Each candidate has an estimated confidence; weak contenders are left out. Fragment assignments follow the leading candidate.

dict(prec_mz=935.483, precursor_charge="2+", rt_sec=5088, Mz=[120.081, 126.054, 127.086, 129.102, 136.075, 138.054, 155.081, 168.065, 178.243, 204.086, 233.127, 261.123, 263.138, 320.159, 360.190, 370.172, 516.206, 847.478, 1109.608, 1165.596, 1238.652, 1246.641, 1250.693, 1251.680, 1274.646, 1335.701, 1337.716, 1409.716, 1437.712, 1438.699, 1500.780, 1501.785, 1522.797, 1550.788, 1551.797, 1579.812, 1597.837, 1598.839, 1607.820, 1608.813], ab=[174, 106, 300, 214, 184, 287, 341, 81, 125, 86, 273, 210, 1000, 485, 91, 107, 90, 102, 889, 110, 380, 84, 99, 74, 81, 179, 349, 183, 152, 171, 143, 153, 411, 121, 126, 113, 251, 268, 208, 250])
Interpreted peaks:
- F immonium, 120.081
- int. GP-CO, 127.086
- Y immonium, 136.075
- int. GP, 155.081
- int. PY-CO, 233.127
- int. PY, 261.123
- y2, 263.138
- y3, 320.159
- int. PYV, 360.190
- b4, 370.172
- b5-NH3, 516.206
- y9, 1109.608
- y10, 1238.652
- b11, 1274.646
- y11, 1337.716
- a12, 1409.716
- b12, 1437.712
- y12, 1500.780
- y12 13C, 1501.785
- a13, 1522.797
- b13, 1550.788
- b13 13C, 1551.797
- y13-H2O, 1579.812
- y13, 1597.837
- y13 13C, 1598.839
- b14, 1607.820
- b14 13C, 1608.813
Candidate peptides:
  ASNPYVEPRFLYLGPF (confident)
Mods: none; Monoisotopic mass: 1868.9461 Da; Matched intensity: 81%; Backbone bonds with an ion: 9 of 15; Source protein: Cadherin-6 (CDH6, P55285); Location: 349-364; Species: Homo sapiens; Observed mass: 1868.951 Da

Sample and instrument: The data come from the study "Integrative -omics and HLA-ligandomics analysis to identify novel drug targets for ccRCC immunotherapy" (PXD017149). Sample species: Homo sapiens. The sample: material: tumor tissue; clinical group: clear cell renal cell carcinoma; extract: HLA class II peptides (Tü39 and L243 immunoprecipitation). These are peptides measured without any protease digest. Acquired on LTQ Orbitrap with HCD.